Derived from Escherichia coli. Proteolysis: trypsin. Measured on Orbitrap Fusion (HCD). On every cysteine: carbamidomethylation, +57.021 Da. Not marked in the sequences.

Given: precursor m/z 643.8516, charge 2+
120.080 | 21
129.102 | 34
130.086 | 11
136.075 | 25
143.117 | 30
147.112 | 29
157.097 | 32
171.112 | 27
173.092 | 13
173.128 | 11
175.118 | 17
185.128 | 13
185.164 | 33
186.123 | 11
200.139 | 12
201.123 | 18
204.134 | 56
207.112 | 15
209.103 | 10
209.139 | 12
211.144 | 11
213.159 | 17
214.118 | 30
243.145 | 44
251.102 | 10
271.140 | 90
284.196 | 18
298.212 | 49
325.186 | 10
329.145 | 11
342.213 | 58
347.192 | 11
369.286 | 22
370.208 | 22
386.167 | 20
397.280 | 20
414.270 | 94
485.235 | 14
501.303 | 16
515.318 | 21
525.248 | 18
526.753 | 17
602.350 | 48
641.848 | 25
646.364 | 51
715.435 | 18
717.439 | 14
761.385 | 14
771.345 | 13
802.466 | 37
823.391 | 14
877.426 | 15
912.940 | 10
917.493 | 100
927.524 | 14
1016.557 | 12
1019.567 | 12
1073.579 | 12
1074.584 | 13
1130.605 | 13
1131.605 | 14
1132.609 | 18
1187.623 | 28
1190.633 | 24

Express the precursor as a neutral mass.
1285.689 Da = 2 × (m/z − 1.00728).

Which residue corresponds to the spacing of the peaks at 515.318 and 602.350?
The difference is 87.032, which corresponds to serine (S), residue mass 87.032.

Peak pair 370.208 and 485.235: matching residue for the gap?
With a residue mass of 115.027, aspartate (D) matches the gap of 115.027.

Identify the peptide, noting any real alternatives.
VGGGVDSLSTPIGK
Certainty: confident

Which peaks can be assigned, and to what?
917.493 [y9], 414.270 [y4], 271.140 [b4], 342.213 [a5], 204.134 [y2], 602.350 [y6], 243.145 [a4], 802.466 [y8], 129.102 [a2], 157.097 [b2], 214.118 [b3], 143.117 [internal-IG-CO], 147.112 [y1], 1187.623 [y13], 171.112 [internal-IG], 370.208 [b5], 515.318 [y5], 1132.609 [y12 M+2], 715.435 [y7], 201.123 [internal-SL], 1131.605 [y12 M+1], 485.235 [b6], 1074.584 [y11 M+1], 1130.605 [y12], 1016.557 [y10], 1073.579 [y11], 130.086 [y1-NH3], 329.145 [internal-GGVD], 186.123 [a3], 173.128 [internal-SL-CO], 211.144 [internal-PI]

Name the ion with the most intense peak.
For m/z 917.493, the assignment is y9: the last 9 residues (DSLSTPIGK), charge 1+.

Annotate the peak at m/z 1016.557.
At m/z 1016.557 the ion is y10, which denotes the last 10 residues (VDSLSTPIGK), charge 1+.

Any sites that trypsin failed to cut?
Missed cleavages: none.

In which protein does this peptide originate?
Branched-chain amino acid permease BrnQ (brnQ, P0ADA0), residues 66 to 79.